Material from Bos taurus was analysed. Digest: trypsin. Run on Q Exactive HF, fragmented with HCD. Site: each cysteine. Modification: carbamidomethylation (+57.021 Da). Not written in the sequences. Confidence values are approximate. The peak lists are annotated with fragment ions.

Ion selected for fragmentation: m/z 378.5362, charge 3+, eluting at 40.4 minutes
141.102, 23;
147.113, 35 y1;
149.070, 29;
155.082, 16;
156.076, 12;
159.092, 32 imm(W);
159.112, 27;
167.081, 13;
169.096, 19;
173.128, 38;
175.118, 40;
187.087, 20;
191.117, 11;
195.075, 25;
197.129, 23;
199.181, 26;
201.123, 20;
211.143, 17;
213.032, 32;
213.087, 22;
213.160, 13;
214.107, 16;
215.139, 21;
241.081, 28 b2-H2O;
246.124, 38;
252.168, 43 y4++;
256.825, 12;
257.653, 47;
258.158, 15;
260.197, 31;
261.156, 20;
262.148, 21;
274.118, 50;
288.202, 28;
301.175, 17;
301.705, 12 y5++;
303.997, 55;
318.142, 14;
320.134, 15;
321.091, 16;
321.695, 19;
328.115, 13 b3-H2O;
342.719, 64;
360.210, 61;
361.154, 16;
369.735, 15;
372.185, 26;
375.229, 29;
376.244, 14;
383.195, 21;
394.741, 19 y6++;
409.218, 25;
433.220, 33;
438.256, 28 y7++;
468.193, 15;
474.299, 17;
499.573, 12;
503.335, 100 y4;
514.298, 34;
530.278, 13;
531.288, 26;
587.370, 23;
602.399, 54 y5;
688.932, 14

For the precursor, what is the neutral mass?
1132.587 Da, obtained as 3 × (m/z − 1.00728).

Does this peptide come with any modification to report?
Negative.

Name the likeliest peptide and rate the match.
EESWVSIRK
Confidence in the match: high, 98%

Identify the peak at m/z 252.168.
m/z 252.168 = y4++; the last 4 residues (SIRK), charge 2+.

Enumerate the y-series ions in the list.
y1, y4, y5, y6 and y7.

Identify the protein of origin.
A-kinase anchoring protein 12 (AKAP12, A0A3Q1MSB2), residues 776 to 784.